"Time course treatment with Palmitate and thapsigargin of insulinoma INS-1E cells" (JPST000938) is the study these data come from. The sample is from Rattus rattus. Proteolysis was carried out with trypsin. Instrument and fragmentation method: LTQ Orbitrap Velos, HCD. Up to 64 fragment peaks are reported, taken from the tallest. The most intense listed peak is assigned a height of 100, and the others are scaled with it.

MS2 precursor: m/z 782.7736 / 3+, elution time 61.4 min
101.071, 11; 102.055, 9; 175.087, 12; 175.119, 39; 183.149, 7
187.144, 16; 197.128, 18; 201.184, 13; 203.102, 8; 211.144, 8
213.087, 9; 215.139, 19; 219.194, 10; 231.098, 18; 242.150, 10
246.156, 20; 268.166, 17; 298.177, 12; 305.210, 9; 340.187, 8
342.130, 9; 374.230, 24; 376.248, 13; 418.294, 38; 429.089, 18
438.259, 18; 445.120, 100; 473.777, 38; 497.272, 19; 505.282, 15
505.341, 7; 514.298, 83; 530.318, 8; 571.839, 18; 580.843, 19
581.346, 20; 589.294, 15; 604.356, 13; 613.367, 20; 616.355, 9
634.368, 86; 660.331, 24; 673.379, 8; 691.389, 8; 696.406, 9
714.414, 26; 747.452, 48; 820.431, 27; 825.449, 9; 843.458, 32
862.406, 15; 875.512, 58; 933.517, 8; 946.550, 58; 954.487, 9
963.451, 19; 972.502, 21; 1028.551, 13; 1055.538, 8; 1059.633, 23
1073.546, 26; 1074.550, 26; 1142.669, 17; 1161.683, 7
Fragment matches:
175.119	y1
514.298	y4
613.367	y5
714.414	y6
843.458	y7
972.502	y8
1073.546	y9
418.294	b1
634.368	b3
747.452	b4
875.512	b5
946.550	b6
1059.633	b7
497.272	y4-NH3
696.406	y6-H2O
825.449	y7-H2O
954.487	y8-H2O
1055.538	y9-H2O
616.355	b3-H2O
1142.669	b8-H2O
183.149	PL-CO internal
187.144	LT-CO internal
197.128	VP internal
203.102	TE-CO internal
211.144	PL internal
213.087	TE-H2O internal
215.139	LT internal
231.098	TE internal
242.150	IQ internal
298.177	TVP internal
340.187	PLE internal
101.071	imm(Q)
102.055	imm(E)
305.210	intact tag
1074.550	y9 isotope
Interpretation: [iTRAQ8plex]-LSEIQALTLTEETVPLER - 99%
PTMs: an iTRAQ 8-plex tag on the N-terminus
Formula: C96[13C]7H176N25[15N]O35
Calculated mass: 2345.2997 Da
Precursor error: -0.3 ppm
Matched intensity: 61%
Protein: Protein arginine methyltransferase NDUFAF7, mitochondrial (Ndufaf7, Q5XI79)
Position in protein: 156-173